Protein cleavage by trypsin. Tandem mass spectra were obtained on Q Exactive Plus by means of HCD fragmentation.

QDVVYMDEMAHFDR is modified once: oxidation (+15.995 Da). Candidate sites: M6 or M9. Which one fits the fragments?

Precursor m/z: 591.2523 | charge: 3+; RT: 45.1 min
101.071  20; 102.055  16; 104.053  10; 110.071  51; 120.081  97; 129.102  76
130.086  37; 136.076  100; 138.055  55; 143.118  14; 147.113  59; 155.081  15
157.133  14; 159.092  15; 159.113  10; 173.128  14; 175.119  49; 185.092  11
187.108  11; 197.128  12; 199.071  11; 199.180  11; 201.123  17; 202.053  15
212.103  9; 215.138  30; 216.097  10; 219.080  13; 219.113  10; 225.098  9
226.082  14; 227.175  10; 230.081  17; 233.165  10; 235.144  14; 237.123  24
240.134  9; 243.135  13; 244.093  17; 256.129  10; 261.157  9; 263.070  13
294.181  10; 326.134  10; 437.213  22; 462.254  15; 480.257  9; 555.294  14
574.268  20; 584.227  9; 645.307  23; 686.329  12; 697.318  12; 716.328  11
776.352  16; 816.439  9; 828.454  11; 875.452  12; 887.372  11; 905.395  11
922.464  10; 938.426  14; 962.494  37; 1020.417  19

Fits M6, not M9: y6 at 776.352, y7 at 905.395 and y8 at 1020.417. The peptide is QDVVYM[Oxidation]DEMAHFDR, with the modification on M6.

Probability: 99%
Fragment annotation: 175.12: y1, 437.21: y3, 219.11: y3++, 574.27: y4, 645.31: y5, 776.35: y6, 905.40: y7, 1020.42: y8, 584.23: y9++, 244.09: b2, 887.37: y7-H2O, 226.08: b2-H2O, 326.13: b3-NH3, 101.07: a1, 216.10: a2, 102.06: imm. E, 104.05: imm. M, 110.07: imm. H, 120.08: imm. F, 136.08: imm. Y